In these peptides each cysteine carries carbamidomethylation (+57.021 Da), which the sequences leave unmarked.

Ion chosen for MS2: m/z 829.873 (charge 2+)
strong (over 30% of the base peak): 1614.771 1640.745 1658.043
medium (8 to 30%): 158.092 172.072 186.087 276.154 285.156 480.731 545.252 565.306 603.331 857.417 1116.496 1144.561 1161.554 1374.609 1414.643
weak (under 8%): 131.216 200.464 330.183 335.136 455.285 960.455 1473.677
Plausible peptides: {"NAVEECVYEFRDK": "90%"}
Modifications: only the fixed ones
Molecular formula: C71H107N19O25S
Calculated monoisotopic mass: 1657.7406 Da
Explained intensity: 29%
Cleavages seen: 5 of 12
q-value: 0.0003
From protein: Heat shock protein 105 kDa (Hsph1, Q66HA8)
Protein's organism: Rattus norvegicus
Stretches of unproven order: N1-A2, C6-V7, Y8-E9, F10-K13
Assignments: 565.306 -> y4, 857.417 -> y6, 1116.496 -> y8, 1374.609 -> y10, 1473.677 -> y11, 186.087 -> b2, 285.156 -> b3, 158.092 -> a2

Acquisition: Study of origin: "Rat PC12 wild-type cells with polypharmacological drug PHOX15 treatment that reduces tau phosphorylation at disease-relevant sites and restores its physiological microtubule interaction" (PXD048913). Material from Rattus norvegicus was analysed. Digestion was done with trypsin. The instrument was Q Exactive.